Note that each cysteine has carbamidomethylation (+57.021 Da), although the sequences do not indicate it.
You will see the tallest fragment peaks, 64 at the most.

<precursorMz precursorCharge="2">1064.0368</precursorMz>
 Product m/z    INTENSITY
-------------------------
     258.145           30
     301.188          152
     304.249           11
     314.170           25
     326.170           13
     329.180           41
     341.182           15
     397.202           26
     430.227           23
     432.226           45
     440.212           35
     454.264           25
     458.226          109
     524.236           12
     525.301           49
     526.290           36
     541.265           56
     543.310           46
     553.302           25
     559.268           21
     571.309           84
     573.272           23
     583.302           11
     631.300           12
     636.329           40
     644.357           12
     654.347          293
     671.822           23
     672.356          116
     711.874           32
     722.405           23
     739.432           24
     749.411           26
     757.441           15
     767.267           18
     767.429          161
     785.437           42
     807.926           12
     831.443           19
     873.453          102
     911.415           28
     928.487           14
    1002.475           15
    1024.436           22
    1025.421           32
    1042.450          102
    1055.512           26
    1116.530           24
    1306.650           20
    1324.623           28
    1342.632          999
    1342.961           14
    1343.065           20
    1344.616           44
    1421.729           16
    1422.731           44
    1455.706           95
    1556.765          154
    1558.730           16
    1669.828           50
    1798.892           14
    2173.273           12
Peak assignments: y3 301.188 | y4 432.226 | y9 873.453 | y10 1002.475 | y11 1116.530 | y13 1342.632 | y13²⁺ 671.822 | y14 1455.706 | y15 1556.765 | y16 1669.828 | y17 1798.892 | b3 258.145 | b4 329.180 | b5 458.226 | b6 571.309 | b7 672.356 | b8 785.437 | y13-H2O 1324.623 | b5-H2O 440.212 | b6-H2O 553.302 | b7-H2O 654.347 | b8-H2O 767.429 | a5 430.227 | a6 543.310 | a8 757.441 | parent-NH3²⁺ 1055.512 | LAE internal 314.170 | PGSSIM internal 573.272
Top candidate: SGLAEITIPENEPGSSIMPGK (99%)
Modified residues: none | Formula: C91H151N23O33S | Monoisotopic mass: 2126.0565 Da | Precursor mass error: +1.2 ppm | Intensity explained: 76% | Cleavages seen: 11 of 20 | Protein match: Fumarate hydratase class II (fumC, P95331) | Residues: 306-326 | Species: Myxococcus xanthus | Neutral mass: 2126.059 Da

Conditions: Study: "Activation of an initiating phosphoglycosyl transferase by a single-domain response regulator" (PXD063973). This one is from Myxococcus xanthus DK 1622. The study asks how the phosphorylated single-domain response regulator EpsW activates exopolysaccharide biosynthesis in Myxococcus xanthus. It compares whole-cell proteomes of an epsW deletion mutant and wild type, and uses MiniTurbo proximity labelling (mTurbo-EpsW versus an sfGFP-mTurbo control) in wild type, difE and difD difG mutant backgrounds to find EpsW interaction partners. Conditions of this sample: strain: DK1622 background; material: cells. Digestion protease: trypsin. Note that the data were acquired on Orbitrap Exploris 480 with HCD fragmentation.